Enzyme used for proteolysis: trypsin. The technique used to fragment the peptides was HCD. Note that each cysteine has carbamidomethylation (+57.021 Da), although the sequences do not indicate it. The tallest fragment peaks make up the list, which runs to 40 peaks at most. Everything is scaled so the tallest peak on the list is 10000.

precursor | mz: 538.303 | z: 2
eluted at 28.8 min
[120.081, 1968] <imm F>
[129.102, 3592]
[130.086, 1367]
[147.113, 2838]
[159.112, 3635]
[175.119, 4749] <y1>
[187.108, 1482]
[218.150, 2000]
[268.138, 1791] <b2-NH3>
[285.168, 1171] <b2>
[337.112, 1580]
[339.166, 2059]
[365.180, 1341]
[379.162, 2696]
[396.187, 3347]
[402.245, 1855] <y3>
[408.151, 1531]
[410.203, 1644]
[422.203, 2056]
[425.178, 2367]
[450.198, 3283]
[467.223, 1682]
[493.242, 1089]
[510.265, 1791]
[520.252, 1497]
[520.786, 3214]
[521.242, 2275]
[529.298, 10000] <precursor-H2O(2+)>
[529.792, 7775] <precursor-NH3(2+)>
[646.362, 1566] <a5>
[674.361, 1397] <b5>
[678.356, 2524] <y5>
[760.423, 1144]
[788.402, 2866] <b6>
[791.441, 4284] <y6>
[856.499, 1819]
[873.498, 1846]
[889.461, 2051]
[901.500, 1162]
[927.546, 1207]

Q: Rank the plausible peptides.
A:
#1 QRLFENLR - 99%

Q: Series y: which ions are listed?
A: y1, y3, y5 and y6.

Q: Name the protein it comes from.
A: Histone deacetylase 1 (HDAC1, Q13547, Homo sapiens), residues 364 to 371 (not unique: other genes encoding it, 3).

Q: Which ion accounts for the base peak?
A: It is precursor-H2O(2+) at m/z 529.298: the whole peptide after loss of water.

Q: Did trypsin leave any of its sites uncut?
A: 1 missed: after R2.